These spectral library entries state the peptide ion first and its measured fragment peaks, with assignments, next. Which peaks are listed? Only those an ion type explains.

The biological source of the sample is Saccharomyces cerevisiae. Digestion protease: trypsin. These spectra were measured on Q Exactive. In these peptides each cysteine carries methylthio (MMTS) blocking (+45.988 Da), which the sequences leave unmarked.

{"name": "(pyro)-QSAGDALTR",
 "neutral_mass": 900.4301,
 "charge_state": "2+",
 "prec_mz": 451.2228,
 "mz": [84.045, 86.097, 88.039, 101.071, 158.092, 175.118, 387.198, 389.249, 460.284, 632.326],
 "intensity": [161, 999, 100, 48, 56, 323, 263, 142, 299, 110],
 "label": ["a1", "imm(L/I)", "imm(D)", "imm(Q)", "y1-NH3", "y1", "y8-NH3++", "y3", "y4", "y6"]}
Confidence: 0.98

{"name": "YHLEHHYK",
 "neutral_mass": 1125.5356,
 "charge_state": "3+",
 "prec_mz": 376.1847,
 "mz": [84.045, 84.081, 86.097, 102.055, 110.071, 129.102, 130.086, 136.075, 147.113, 224.120, 273.133, 301.129, 310.176, 447.237, 517.250],
 "intensity": [148, 406, 227, 158, 606, 312, 226, 999, 203, 106, 79, 223, 91, 94, 93],
 "label": ["imm(E-H2O)", "imm(K-NH3)", "imm(L/I)", "imm(E)", "imm(H)", "y1-H2O", "y1-NH3", "imm(Y)", "y1", "y3++", "a2", "b2", "y2", "y3", "int(HLEH)"]}
Confidence: 0.99

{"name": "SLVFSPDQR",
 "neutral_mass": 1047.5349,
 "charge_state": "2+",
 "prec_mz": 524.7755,
 "mz": [84.045, 86.097, 101.071, 120.081, 173.128, 175.118, 201.123, 303.176, 602.290, 749.354, 848.417],
 "intensity": [230, 999, 64, 315, 370, 76, 441, 256, 129, 287, 79],
 "label": ["imm(Q-NH3)", "imm(L/I)", "imm(Q)", "imm(F)", "a2", "y1", "b2", "y2", "y5", "y6", "y7"]}
Confidence: 0.99